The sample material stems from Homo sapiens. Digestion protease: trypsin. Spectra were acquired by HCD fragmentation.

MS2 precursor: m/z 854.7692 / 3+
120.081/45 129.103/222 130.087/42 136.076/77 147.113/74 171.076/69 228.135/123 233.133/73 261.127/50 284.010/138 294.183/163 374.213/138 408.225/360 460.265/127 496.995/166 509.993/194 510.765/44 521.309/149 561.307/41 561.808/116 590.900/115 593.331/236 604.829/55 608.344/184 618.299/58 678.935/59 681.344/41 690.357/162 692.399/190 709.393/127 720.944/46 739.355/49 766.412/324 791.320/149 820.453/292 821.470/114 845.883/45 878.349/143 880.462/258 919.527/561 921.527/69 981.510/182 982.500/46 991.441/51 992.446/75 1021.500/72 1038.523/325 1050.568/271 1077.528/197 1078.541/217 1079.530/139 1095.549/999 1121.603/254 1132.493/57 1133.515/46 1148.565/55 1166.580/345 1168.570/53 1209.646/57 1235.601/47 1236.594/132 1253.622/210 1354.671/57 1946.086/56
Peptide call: KTSYIVQVMASTSAGGTNGTSINFK
Certainty: almost certain
Molecular formula: C110H180N30O38S
Mass error: +2.4 ppm
Bonds covered: 20 of 24
Taxon: Homo sapiens
Identified fragments:
120.081/45 [immonium F] 129.103/222 [y1-H2O] 130.087/42 [y1-NH3] 136.076/77 [immonium Y] 147.113/74 [y1] 171.076/69 [?] 228.135/123 [int VQ] 233.133/73 [?] 261.127/50 [?] 284.010/138 [?] 294.183/163 [y2] 374.213/138 [?] 408.225/360 [y3] 460.265/127 [b8(2+)] 496.995/166 [?] 509.993/194 [?] 510.765/44 [y10-H2O(2+)] 521.309/149 [y4] 561.307/41 [b10(2+)] 561.808/116 [?] 590.900/115 [?] 593.331/236 [b5] 604.829/55 [b11(2+)] 608.344/184 [y5] 618.299/58 [y13-H2O(2+)] 678.935/59 [?] 681.344/41 [?] 690.357/162 [b13-NH3(2+)] 692.399/190 [b6] 709.393/127 [y6] 720.944/46 [?] 739.355/49 [?] 766.412/324 [y7] 791.320/149 [?] 820.453/292 [b7] 821.470/114 [?] 845.883/45 [?] 878.349/143 [?] 880.462/258 [y8] 919.527/561 [b8] 921.527/69 [?] 981.510/182 [y9] 982.500/46 [?] 991.441/51 [?] 992.446/75 [?] 1021.500/72 [b21(2+)] 1038.523/325 [y10] 1050.568/271 [b9] 1077.528/197 [y11-H2O] 1078.541/217 [y11-H2O iso1] 1079.530/139 [?] 1095.549/999 [y11] 1121.603/254 [b10] 1132.493/57 [?] 1133.515/46 [?] 1148.565/55 [y12-H2O] 1166.580/345 [y12] 1168.570/53 [?] 1209.646/57 [?] 1235.601/47 [y13-H2O] 1236.594/132 [y13-NH3] 1253.622/210 [y13] 1354.671/57 [y14] 1946.086/56 [?]